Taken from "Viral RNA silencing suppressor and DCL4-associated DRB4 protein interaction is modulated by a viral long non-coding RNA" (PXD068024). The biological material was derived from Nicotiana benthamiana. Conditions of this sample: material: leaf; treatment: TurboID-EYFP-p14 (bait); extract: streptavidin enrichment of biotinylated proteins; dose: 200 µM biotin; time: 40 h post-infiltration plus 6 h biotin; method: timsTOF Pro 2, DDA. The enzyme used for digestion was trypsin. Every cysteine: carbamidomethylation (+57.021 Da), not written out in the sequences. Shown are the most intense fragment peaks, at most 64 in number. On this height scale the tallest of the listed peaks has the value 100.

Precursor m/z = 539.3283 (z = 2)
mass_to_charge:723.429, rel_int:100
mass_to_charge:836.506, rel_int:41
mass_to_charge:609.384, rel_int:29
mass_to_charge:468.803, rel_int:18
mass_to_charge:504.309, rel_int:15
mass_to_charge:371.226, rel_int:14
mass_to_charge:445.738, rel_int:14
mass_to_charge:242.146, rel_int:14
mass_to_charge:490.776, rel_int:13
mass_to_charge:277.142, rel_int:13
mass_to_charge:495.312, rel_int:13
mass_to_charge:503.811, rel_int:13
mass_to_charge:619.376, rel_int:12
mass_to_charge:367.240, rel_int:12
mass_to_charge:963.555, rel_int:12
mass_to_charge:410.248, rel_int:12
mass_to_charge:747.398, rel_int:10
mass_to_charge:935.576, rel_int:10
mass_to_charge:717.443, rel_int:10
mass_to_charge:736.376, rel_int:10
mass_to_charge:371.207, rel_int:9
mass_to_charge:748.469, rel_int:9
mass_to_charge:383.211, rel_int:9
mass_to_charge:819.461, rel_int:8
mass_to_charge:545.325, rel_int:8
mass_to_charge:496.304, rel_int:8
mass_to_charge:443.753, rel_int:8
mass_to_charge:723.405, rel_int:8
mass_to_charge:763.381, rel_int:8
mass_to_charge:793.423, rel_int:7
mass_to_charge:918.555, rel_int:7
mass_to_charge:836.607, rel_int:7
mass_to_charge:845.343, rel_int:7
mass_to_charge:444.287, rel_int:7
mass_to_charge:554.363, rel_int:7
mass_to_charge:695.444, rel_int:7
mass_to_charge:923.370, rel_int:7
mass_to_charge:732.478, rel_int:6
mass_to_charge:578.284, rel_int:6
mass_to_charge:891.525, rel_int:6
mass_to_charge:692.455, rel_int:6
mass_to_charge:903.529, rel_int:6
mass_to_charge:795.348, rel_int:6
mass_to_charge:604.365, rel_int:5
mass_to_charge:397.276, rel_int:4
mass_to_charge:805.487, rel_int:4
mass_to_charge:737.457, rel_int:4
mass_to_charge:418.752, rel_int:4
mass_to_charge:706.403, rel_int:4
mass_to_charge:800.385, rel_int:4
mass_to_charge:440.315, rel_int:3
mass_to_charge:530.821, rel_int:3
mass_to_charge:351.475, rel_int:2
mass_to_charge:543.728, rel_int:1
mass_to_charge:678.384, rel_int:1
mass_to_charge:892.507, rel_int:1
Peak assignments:
y3: 383.211
y4: 496.304
y5: 609.384
y6: 723.429
y7: 836.506
y7++: 418.752
y8: 935.576
y9++: 503.811
b3: 242.146
b7: 695.444
b9: 903.529
y6-NH3: 706.403
y7-NH3++: 410.248
y8-NH3: 918.555
b8-H2O: 748.469
b9-NH3++: 443.753
precursor-NH3++: 530.821
y9++ 13C: 504.309
Assignment: AAVINILAHR
Probability: 99%
Modifications: none | Molecular formula: C48H84N16O12 | Calculated mass: 1076.6455 Da | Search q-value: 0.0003